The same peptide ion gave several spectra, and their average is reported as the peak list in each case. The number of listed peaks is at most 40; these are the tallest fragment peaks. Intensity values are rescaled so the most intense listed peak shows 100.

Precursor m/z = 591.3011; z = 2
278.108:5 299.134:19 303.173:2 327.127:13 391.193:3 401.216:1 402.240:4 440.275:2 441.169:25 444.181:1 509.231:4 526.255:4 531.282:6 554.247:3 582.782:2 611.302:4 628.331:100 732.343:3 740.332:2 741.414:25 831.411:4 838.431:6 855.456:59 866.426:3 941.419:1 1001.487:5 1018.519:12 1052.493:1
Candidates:
1. YYNLPEVQR [99%]
Mods: none
Elemental formula: C54H80N14O16
Calculated mass: 1180.5877 Da
Intensity explained: 93%
Bonds covered: 7 of 8
Assigned peaks:
628.331	y5
855.456	y7
741.414	y6
441.169	b3
299.134	a2
327.127	b2
1018.519	y8
838.431	y7-NH3
531.282	y4
1001.487	y8-NH3
278.108	int YN
402.240	y3
611.302	y5-NH3
526.255	a4
391.193	int YNL
554.247	b4
582.782	prec-NH3^2+
303.173	y2

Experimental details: Species of origin: Zea mays. The fragments were produced by CID.